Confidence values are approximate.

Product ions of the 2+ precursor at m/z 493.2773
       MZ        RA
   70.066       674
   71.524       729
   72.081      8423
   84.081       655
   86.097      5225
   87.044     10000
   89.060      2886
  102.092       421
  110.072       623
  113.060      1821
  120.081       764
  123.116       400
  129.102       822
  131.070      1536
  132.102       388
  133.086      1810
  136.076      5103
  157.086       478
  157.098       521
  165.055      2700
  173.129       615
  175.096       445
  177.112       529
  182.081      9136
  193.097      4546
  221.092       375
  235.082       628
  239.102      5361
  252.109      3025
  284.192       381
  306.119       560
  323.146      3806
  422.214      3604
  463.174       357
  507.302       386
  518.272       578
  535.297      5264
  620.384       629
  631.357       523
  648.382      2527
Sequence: NHAVLLVGY [near certain]
Chemical formula: C46H72N12O12; Theoretical neutral mass: 984.5393 Da; Precursor mass error: +0.8 ppm; Share of listed intensity explained: 64%; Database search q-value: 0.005; Protein's organism: Homo sapiens
Peak assignments: 72.081 = immonium V | 86.097 = immonium L/I | 110.072 = immonium H | 129.102 = int. VG-CO | 136.076 = immonium Y | 157.098 = int. VG | 182.081 = y1 | 221.092 = y2-H2O | 235.082 = b2-NH3 | 239.102 = y2 | 252.109 = b2 | 306.119 = b3-NH3 | 323.146 = b3 | 422.214 = b4 | 507.302 = a5 | 518.272 = b5-NH3 | 535.297 = b5 | 620.384 = a6 | 631.357 = b6-NH3 | 648.382 = b6

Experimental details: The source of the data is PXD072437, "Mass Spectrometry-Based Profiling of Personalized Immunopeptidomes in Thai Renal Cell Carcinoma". Organism of origin: Homo sapiens. The sample: material: kidney tumour tissue; clinical group: renal cell carcinoma; extract: HLA class I immunopeptides (W6/32 immunoprecipitation); fraction: 4. No protease step here; the peptides were measured undigested. Instrument = Q Exactive HF.